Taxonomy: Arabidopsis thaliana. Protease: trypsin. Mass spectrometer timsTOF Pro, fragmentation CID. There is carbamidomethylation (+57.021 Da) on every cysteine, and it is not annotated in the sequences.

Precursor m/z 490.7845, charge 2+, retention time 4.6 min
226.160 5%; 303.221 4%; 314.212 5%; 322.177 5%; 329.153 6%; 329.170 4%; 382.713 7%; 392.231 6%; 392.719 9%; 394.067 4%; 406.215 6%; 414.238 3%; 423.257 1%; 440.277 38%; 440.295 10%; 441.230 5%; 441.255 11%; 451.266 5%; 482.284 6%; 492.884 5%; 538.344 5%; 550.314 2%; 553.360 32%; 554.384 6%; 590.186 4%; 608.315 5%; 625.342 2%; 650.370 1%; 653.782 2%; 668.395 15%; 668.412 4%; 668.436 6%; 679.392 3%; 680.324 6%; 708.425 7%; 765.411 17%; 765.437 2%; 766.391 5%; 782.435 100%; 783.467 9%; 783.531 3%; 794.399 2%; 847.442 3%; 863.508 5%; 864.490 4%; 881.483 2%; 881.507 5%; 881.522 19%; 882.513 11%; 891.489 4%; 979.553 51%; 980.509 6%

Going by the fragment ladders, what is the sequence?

Precursor m/z 490.7845 at 2+ works out to 979.554 Da neutral mass.

Reading the y ions from the C-terminus, with water plus a proton (19.018) as the start:
y2 303.221: +284.203 = a mass that would fit K + R
y3 440.277: +137.056 = H
y4 553.360: +113.083 = L/I
y5 668.395: +115.035 = D
y6 782.435: +114.040 = N
y7 881.507: +99.072 = V
Gap from the last y ion to MH+: 99.05 = V

Partial sequence: VVNDLH[gap 284.203]. Any L could be I.

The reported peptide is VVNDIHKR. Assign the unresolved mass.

- KR: calculated 284.196, observed 284.203
Peptide mass: 979.556 Da (calculated).

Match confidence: secure
Fragment matches: 303.221 y2, 382.713 y6-H2O^2+, 423.257 y3-NH3, 440.277 y3, 441.255 y7^2+, 482.284 p-NH3^2+, 553.360 y4, 650.370 y5-H2O, 668.395 y5, 765.411 y6-NH3, 782.435 y6, 863.508 y7-H2O, 864.490 y7-NH3, 881.507 y7